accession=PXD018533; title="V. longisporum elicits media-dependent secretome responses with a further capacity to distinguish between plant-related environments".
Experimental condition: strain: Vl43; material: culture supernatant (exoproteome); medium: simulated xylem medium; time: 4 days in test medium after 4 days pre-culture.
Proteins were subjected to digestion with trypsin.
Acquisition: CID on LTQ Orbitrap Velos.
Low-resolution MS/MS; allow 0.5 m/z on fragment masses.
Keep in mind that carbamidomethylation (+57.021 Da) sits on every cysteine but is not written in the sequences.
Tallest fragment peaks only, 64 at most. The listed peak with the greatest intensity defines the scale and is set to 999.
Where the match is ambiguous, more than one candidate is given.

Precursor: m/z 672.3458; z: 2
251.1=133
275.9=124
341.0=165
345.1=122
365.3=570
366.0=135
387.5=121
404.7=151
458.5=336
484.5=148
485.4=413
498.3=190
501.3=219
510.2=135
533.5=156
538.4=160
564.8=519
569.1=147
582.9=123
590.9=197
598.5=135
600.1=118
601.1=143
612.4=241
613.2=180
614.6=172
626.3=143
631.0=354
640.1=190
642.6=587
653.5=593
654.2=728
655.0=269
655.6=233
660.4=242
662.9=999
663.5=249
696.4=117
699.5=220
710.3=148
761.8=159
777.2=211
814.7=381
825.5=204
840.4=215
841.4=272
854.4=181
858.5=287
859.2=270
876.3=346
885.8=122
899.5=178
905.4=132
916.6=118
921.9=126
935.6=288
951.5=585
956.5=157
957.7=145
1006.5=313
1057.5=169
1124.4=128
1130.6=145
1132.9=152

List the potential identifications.
SYSASSYLPLAGK [high]

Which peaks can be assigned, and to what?
prec-18^2: 662.9
y5: 485.4
y10: 1006.5
y9: 935.6
b8-18: 841.4
b8: 859.2
b9: 956.5
y6: 598.5
b2: 251.1